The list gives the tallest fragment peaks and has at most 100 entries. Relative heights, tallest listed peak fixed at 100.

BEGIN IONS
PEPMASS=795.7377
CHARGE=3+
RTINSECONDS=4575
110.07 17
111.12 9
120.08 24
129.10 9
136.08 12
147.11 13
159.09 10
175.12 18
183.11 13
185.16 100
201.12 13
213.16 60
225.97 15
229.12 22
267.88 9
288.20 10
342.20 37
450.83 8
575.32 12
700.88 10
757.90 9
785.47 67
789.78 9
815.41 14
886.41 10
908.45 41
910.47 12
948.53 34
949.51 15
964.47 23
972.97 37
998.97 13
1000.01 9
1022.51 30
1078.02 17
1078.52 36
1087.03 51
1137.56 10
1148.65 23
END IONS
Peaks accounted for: 175.12 y1 +R, 288.20 y2 +L, 575.32 y4 +TW, 785.47 y6 +PL, 948.53 y7 +Y, 1148.65 y9 +SL, 757.90 y13++, 815.41 y14++ +D, 908.45 y15++ +W, 972.97 y16++ +E, 1022.51 y17++ +V, 1087.03 y18++ +E, 213.16 b2 +LV, 342.20 b3 +E, 964.47 y16-NH3++, 1078.02 y18-H2O++, 1078.52 y18-NH3++, 185.16 a2, 183.11 internal SL-H2O, 201.12 internal SL, 229.12 internal VE, 110.07 imm(H), 136.08 imm(Y), 159.09 imm(W)
Peptide: LVEVEWDDGGHSLYPLTWLR (99%)
Share of listed intensity explained: 80%
Bond coverage: 12 of 19
Precursor neutral mass: 2384.191 Da
Residues whose order the peaks leave open: L1-V2, D8-H11, S12-L13, P15-L16, T17-W18

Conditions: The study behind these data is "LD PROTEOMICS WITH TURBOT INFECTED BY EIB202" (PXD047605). Species of origin: Scophthalmus maximus. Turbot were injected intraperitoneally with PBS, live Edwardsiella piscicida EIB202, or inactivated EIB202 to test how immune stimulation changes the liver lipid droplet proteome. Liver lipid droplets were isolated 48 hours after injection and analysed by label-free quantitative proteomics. Protease for the digest: trypsin. MS instrument: Q Exactive HF | fragmentation: HCD.